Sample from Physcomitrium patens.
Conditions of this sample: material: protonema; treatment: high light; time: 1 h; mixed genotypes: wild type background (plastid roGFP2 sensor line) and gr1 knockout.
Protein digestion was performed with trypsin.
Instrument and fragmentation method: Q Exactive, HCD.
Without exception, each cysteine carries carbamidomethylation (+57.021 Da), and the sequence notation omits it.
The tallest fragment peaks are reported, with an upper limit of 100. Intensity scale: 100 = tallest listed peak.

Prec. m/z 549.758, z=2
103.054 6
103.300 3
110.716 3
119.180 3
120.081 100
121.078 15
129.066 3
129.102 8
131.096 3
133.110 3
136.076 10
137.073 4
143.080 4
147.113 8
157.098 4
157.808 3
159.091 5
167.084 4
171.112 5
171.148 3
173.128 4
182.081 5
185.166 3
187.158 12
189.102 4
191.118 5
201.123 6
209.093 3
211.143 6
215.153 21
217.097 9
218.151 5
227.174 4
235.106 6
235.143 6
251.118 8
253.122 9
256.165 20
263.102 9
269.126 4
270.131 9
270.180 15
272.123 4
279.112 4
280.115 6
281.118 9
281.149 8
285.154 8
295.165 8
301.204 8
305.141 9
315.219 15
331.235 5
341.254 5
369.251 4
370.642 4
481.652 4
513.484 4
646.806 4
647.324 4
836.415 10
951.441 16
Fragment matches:
| m/z | ion |
|---|---|
| 120.081 | immonium F |
| 129.102 | y_1-H2O |
| 147.113 | y_1 |
| 201.123 | y_2-NH3 |
| 218.151 | y_2 |
| 235.106 | a_2 |
| 263.102 | b_2 |
| 331.235 | y_3 |
| 836.415 | y_7 |
| 951.441 | y_8 |
Sequence: FDDENFIAK
Estimated confidence: 99%
Modified residues: none; Molecular formula: C50H71N11O17; Calculated monoisotopic mass: 1097.5029 Da; Share of listed intensity explained: 34%; Source protein: Peptidyl-prolyl cis-trans isomerase (LOC112288198, A9THM2); Position in protein: 112-120; Protein's organism: Physcomitrium patens; Precursor neutral mass: 1097.501 Da